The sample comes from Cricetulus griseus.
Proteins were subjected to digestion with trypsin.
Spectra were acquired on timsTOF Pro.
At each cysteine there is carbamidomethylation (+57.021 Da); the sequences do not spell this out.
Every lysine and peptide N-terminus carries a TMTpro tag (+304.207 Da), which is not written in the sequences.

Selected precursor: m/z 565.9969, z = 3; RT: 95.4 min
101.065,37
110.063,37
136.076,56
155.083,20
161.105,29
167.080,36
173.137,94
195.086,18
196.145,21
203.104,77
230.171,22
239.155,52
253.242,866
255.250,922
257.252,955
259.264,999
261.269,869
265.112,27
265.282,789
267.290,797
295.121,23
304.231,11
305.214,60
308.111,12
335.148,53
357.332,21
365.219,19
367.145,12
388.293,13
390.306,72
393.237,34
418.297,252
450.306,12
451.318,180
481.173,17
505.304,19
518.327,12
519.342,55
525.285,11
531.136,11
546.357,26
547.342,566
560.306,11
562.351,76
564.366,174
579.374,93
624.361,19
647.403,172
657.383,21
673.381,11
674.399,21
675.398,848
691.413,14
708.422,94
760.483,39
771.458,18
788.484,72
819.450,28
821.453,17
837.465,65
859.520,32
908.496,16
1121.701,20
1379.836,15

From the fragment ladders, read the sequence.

With m/z 565.9969 and charge 3+, the precursor has a neutral mass of 1694.969 Da.

y ladder (C-terminus first), start = water + proton (19.018):
y1 451.318: +432.300 = K(+304.21)
y2 579.374: +128.056 = Q
y3 708.422: +129.048 = E
y4 837.465: +129.043 = E
y5 908.496: +71.031 = A
Delta (MH+ - last y): 787.48 = a stretch of undetermined residues

From the N-terminus, the b series, with one proton (1.007) as its origin:
b1 418.297: +417.290 = L/I with the terminal +304.21
b2 547.342: +129.045 = E
b3 675.398: +128.056 = Q
b4 788.484: +113.086 = L/I
b5 859.520: +71.036 = A

Result: LEQIAEEQK, 1694.970 Da (calculated). The ladders do not distinguish L from I.

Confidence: near certain
Annotation:
451.32,y1 +K
579.37,y2 +Q
708.42,y3 +E
837.47,y4 +E
908.50,y5 +A
418.30,b1 +L
547.34,b2 +E
675.40,b3 +Q
788.48,b4 +I
859.52,b5 +A
562.35,y2-NH3
819.45,y4-H2O
657.38,b3-H2O
771.46,b4-NH3
390.31,a1
519.34,a2
647.40,a3
760.48,a4
305.21,tag ion